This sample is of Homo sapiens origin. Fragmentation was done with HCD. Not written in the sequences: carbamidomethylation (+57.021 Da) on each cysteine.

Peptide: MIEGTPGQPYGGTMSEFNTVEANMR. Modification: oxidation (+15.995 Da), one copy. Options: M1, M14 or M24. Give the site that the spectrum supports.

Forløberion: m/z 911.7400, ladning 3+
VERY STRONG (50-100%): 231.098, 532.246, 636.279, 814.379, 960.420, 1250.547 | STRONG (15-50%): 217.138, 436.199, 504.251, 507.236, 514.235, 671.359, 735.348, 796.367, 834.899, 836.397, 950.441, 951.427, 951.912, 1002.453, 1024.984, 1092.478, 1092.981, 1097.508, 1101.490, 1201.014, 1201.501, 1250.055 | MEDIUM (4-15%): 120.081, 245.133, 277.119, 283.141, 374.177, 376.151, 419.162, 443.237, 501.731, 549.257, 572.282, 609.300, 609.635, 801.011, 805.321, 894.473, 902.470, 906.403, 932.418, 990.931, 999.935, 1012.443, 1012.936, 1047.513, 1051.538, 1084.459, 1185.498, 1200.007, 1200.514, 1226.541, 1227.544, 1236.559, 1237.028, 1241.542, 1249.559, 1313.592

The location is M24: MIEGTPGQPYGGTMSEFNTVEANM[Oxidation]R. Looking at y4 at 507.236, y5 at 636.279 and y6 at 735.348, the match is with M24, not with M14. For y5 at 636.279, b8 at 814.379 and y17^2 at 960.420, M24 gives a match and placement on M1 gives none.

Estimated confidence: 0.99
Ion assignments:
  120.081 F immonium
  217.138 a2
  245.133 b2
  277.119 EF internal
  283.141 PGQ internal
  374.177 b3
  436.199 y3
  443.237 y4-CH4SO
  504.251 a5
  507.236 y4
  514.235 b5-H2O
  532.246 b5
  549.257 y9^2
  572.282 y5-CH4SO
  636.279 y5
  735.348 y6
  796.367 b8-H2O
  814.379 b8
  836.397 y7
  950.441 y8
  951.912 y17-NH3^2
  960.420 y17^2
  1092.478 y20-H2O^2
  1092.981 y20-NH3^2
  1097.508 y9
  1101.490 y20^2
  1226.541 y10
  1227.544 y10 13C
  1313.592 y11